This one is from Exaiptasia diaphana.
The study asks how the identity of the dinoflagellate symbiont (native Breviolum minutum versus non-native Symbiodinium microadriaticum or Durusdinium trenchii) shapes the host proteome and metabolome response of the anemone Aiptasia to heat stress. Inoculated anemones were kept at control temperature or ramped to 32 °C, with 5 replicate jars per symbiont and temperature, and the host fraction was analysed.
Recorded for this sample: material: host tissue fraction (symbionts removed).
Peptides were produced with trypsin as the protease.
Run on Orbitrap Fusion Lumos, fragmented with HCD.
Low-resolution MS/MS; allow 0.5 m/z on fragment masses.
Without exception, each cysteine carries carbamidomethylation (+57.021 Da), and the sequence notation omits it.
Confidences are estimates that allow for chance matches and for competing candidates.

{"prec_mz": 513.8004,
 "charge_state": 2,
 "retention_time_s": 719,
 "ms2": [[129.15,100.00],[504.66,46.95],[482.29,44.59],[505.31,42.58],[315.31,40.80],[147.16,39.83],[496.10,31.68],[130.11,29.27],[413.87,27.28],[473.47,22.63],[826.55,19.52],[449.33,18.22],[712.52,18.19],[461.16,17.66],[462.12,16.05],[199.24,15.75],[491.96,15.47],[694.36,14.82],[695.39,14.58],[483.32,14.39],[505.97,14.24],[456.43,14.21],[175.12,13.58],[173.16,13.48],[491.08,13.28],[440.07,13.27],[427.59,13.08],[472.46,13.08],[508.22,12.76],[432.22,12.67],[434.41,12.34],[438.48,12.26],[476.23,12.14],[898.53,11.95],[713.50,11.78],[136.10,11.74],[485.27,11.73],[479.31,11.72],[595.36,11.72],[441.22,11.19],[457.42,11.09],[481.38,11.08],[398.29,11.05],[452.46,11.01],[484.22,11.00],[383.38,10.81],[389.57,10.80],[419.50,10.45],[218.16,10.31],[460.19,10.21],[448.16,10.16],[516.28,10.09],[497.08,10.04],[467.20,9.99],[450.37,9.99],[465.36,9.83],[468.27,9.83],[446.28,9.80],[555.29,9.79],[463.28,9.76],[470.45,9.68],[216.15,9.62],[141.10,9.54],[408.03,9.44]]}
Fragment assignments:
y1	147.16
y2	218.16
y8	826.55
y9++	449.33
y1-H2O	129.15
b5-H2O	482.29
b6-H2O	595.36
a2	173.16
y3 or b3	315.31
y7 or b7	712.52
prec-H2O++	504.66
b5-H2O M+1	483.32
Plausible peptides:
  EANGKLVPAK	99%
Mods: none | Molecular formula: C45H79N13O14 | Calculated mass: 1025.5869 Da | Mass error: -0.7 ppm | Cleavages seen: 4 of 9 | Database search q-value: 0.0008 | Protein: Uncharacterized protein (A0A913WWE5) | Position in protein: 970-979 | Organism: Exaiptasia diaphana | Precursor neutral mass: 1025.586 Da | Residues whose order the peaks leave open: N3-P8